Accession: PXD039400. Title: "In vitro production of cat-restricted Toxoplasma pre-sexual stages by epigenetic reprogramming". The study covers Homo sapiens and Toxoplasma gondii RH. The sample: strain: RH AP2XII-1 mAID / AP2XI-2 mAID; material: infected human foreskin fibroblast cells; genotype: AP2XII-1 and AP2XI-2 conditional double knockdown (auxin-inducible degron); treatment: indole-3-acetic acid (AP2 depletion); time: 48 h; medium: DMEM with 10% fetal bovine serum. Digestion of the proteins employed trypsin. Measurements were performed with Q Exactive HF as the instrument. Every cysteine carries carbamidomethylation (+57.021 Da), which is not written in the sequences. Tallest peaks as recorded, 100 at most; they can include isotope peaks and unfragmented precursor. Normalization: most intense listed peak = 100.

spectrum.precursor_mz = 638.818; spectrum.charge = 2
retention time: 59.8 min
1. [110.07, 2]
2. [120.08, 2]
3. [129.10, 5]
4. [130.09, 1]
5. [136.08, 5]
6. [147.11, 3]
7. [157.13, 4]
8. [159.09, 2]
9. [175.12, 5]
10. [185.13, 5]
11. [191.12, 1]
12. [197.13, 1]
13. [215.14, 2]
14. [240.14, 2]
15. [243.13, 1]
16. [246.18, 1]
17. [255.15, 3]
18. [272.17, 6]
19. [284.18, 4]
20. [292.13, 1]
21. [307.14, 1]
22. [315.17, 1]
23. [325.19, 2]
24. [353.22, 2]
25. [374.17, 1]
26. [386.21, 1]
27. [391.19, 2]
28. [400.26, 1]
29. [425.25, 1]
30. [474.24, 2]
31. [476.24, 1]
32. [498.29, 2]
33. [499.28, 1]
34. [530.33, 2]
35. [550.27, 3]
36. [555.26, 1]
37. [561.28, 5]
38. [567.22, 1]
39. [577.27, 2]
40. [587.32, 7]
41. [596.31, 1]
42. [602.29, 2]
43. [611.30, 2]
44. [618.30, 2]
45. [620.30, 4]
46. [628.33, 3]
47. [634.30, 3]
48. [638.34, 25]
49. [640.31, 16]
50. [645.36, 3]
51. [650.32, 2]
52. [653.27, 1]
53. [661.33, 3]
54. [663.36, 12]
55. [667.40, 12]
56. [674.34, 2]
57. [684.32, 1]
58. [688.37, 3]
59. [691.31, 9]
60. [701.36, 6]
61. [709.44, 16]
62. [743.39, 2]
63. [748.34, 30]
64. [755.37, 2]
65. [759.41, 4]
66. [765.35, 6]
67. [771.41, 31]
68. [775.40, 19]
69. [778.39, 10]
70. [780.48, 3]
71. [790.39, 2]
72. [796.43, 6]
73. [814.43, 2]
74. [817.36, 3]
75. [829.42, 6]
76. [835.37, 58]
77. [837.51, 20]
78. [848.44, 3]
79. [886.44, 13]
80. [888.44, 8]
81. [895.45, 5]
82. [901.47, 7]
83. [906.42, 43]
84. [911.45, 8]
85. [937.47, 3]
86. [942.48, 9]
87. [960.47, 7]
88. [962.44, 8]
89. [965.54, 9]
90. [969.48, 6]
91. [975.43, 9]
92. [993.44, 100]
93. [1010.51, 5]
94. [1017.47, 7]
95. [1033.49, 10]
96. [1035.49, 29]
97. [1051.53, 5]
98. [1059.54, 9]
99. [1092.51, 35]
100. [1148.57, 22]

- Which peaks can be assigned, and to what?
  m/z 175.12: y(1)
m/z 391.19: y(3)
m/z 577.27: y(4)
m/z 634.30: y(5)
m/z 691.31: y(6)
m/z 748.34: y(7)
m/z 835.37: y(8)
m/z 906.42: y(9)
m/z 993.44: y(10)
m/z 1092.51: y(11)
m/z 185.13: b(2)
m/z 886.44: b(10)
m/z 374.17: y(3)-NH3
m/z 817.36: y(8)-H2O
m/z 975.43: y(10)-H2O
m/z 353.22: b(4)-H2O
m/z 157.13: a(2)
m/z 159.09: immonium W

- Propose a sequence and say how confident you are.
  ALVSASGGGWSER, probability 99%

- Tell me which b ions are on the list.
  b2 and b10.

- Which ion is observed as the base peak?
  The peak at m/z 993.44 is y(10): the last 10 residues (SASGGGWSER), charge 1+.

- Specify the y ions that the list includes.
  y1, y3, y4, y5, y6, y7, y8, y9, y10 and y11.

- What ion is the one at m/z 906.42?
  The peak at m/z 906.42 belongs to y(9), i.e. the last 9 residues (ASGGGWSER), charge 1+.